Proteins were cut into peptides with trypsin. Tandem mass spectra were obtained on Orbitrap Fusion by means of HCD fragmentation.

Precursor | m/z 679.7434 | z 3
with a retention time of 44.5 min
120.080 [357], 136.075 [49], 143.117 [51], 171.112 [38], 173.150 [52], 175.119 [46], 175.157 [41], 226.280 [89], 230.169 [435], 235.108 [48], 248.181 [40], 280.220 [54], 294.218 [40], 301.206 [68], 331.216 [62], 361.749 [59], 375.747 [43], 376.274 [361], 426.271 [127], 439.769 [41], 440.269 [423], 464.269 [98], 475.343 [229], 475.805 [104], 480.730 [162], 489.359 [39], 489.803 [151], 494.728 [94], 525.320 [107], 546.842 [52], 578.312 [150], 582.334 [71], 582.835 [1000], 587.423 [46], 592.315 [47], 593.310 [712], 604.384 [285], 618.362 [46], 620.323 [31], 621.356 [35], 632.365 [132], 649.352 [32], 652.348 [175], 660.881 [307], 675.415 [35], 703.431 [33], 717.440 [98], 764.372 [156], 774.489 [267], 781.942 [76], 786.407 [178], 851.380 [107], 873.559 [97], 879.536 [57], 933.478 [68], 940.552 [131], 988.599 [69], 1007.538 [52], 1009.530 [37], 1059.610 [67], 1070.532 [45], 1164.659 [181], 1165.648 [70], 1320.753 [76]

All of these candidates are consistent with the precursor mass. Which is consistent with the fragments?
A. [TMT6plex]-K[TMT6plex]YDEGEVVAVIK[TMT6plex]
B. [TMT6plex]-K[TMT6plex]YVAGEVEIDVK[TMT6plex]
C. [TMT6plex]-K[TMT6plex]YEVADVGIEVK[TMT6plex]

Option C: [TMT6plex]-K[TMT6plex]YEVADVGIEVK[TMT6plex].

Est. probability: 0.99
Peak identities: {"136.08": "Imm-Y", "143.12": "internal-VA-CO", "171.11": "internal-VA", "230.17": "cleaved tag", "294.22": "b1++", "375.75": "b2++", "376.27": "y1", "440.27": "b3++", "475.34": "y2", "489.80": "b4++", "525.32": "b5++", "582.84": "b6++", "587.42": "b1", "604.38": "y3", "632.37": "b7++", "660.88": "b8++", "774.49": "y5", "781.94": "b10++", "873.56": "y6", "879.54": "b3", "1059.61": "y8", "1164.66": "b6", "1320.75": "b8"}